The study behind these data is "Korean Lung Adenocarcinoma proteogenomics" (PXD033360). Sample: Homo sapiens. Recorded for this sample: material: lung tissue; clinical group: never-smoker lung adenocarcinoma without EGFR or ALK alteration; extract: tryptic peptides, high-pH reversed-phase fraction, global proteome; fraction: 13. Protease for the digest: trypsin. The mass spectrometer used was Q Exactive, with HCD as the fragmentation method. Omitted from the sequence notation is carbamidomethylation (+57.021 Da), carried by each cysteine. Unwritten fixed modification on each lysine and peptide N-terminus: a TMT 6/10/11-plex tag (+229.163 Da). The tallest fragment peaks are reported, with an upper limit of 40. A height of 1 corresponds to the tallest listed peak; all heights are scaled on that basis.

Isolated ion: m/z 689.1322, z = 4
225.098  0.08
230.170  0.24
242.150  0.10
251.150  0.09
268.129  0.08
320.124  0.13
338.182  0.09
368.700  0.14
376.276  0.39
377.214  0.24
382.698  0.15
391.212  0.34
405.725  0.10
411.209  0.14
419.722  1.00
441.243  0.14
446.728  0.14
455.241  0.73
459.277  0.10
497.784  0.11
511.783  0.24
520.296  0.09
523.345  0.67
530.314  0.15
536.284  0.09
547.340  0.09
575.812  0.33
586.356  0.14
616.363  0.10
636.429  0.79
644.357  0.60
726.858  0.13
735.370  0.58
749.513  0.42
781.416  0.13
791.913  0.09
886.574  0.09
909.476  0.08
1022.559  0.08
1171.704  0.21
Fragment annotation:
mz,ion
376.276,y1
523.345,y2
636.429,y3
749.513,y4
886.574,y5
1171.704,y8
586.356,y8²⁺
459.277,b2
530.314,b3
644.357,b4
781.416,b5
391.212,b5²⁺
419.722,b6²⁺
909.476,b7
455.241,b7²⁺
1022.559,b8
511.783,b8²⁺
575.812,b9²⁺
735.370,b12²⁺
791.913,b13²⁺
382.698,b5-NH3²⁺
411.209,b6-NH3²⁺
446.728,b7-NH3²⁺
726.858,b12-NH3²⁺
616.363,a4
225.098,internal-SH
242.150,internal-LQ
251.150,internal-HL
320.124,internal-FGD
338.182,internal-SHL
536.284,internal-PTSHL
230.170,cleaved tag
Best match: TQANHGALQFGDIPTSHLLFK, probability 99%
Elemental formula: C120[13C]8H199N31[15N]2O34
Intensity explained: 90%
Protein match: Laminin subunit alpha-3 (LAMA3, Q16787)
Protein positions: 2980-3000
Neutral mass: 2752.500 Da